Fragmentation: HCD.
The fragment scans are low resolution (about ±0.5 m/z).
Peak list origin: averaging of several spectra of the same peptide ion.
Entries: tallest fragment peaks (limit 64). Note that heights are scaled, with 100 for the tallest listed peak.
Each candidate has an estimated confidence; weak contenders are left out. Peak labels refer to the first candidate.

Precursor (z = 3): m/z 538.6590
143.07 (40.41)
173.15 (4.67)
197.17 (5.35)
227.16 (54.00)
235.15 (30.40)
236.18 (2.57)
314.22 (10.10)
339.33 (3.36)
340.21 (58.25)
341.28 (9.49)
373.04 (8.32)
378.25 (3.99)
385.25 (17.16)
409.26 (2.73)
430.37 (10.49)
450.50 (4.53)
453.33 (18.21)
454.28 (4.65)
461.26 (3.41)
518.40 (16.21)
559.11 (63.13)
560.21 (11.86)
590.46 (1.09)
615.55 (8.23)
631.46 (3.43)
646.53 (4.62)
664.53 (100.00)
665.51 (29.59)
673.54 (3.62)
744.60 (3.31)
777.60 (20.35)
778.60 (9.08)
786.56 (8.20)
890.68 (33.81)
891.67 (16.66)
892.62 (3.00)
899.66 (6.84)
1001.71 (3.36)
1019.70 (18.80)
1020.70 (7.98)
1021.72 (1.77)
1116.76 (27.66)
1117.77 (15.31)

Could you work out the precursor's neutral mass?
Multiplying (m/z − 1.00728) by 3 gives a neutral mass of 1612.955 Da.

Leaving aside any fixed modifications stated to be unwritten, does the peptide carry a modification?
No, none to report.

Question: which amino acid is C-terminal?
K, that is, lysine.

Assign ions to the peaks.
143.07: b2, 314.22: y3-17, 373.04: y10^3, 385.25: b4, 430.37: y4, 559.11: y10^2, 615.55: y11^2, 646.53: y6-18, 664.53: y6, 665.51: y6 isotope, 777.60: y7, 778.60: y7 isotope, 890.68: y8, 891.67: y8 isotope, 1001.71: y9-18, 1019.70: y9, 1020.70: y9 isotope, 1116.76: y10, 1117.77: y10 isotope

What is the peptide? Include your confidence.
AAELLPELLPHVLAK
How sure: secure, 99%

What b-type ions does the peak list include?
b2 and b4.

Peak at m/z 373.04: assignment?
The peak at m/z 373.04 is the ion y10^3, which here means the last 10 residues (PELLPHVLAK), charge 3+.

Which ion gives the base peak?
m/z 664.53 is assigned as y6, that is, the last 6 residues (PHVLAK), charge 1+.

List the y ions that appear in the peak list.
y4, y6, y7, y8, y9, y10 and y11.